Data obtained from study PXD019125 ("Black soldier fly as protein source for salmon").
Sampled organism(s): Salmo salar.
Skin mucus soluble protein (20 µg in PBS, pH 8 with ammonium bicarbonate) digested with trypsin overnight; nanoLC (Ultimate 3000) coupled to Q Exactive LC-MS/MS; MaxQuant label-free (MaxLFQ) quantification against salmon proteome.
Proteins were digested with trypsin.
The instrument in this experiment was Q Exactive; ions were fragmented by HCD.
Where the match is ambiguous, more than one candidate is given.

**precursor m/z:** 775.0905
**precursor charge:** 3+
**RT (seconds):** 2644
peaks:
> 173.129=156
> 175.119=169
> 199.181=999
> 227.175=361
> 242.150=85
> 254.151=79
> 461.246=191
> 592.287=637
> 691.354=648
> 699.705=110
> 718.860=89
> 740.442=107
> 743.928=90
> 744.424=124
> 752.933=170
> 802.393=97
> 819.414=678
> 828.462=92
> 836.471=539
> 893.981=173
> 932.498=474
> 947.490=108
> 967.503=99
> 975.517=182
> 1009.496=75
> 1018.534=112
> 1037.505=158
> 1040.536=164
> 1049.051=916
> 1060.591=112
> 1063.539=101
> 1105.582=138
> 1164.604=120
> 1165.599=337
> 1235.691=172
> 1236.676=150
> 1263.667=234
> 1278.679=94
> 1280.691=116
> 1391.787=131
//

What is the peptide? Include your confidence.
LIFYDLRGEGVKLQVMATNR
ID confidence: very strong

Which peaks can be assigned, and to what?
{"y1": 175.119, "a2": 199.181, "b2": 227.175, "internal LQ": 242.150, "y4": 461.246, "y5": 592.287, "y6": 691.354, "y18^3": 699.705, "b13-H2O^2": 743.928, "b13-NH3^2": 744.424, "b13^2": 752.933, "y7-NH3": 802.393, "y7": 819.414, "y15^2": 836.471, "y16^2": 893.981, "y8": 932.498, "y17^2": 975.517, "y18-NH3^2": 1040.536, "y18^2": 1049.051, "y9": 1060.591, "y19^2": 1105.582, "b10": 1164.604, "b11": 1263.667}